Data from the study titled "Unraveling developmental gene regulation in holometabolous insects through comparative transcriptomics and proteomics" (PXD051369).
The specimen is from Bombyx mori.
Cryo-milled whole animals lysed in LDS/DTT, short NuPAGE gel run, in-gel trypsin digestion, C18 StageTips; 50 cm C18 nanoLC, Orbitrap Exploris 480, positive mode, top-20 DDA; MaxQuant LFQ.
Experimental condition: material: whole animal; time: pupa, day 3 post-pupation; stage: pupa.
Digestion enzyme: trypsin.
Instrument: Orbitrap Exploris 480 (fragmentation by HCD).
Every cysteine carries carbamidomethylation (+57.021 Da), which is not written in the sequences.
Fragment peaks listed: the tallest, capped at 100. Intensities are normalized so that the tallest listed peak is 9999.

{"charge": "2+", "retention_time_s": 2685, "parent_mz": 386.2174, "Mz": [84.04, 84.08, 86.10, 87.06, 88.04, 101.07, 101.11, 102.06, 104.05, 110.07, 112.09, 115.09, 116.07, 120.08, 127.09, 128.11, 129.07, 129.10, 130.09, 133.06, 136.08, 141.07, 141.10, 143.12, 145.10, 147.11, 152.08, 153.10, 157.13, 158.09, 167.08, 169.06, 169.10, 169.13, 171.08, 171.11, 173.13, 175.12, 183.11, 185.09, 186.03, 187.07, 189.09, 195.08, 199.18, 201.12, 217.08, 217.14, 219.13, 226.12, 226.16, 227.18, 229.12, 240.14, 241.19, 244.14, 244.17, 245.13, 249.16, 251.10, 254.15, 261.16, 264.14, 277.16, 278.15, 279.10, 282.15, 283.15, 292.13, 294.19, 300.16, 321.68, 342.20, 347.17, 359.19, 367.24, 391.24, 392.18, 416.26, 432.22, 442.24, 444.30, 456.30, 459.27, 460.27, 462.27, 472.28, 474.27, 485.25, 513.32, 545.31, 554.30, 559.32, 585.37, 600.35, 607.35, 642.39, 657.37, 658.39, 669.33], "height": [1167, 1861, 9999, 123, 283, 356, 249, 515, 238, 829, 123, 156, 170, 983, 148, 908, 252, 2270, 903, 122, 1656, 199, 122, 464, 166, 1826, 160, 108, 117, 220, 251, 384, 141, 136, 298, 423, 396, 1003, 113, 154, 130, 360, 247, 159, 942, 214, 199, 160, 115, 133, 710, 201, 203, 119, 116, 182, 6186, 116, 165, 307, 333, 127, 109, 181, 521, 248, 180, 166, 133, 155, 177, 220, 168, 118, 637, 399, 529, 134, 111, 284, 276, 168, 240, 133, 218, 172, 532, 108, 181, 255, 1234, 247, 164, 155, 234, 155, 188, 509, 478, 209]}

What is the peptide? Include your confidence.
EGLIDPK, 99%

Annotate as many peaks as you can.
84.04	E-H2O immonium
84.08	K-NH3 immonium
86.10	L/I immonium
88.04	D immonium
101.11	K immonium
102.06	a1
129.10	y1-H2O
130.09	y1-NH3
143.12	int GL-CO
147.11	y1
169.06	b2-H2O
171.11	int GL
187.07	b2
199.18	int LI-CO
201.12	int ID-CO
226.16	y2-H2O
227.18	int LI
229.12	int ID
244.17	y2
282.15	b3-H2O
300.16	b3
342.20	int LID
359.19	y3
472.28	y4
585.37	y5
642.39	y6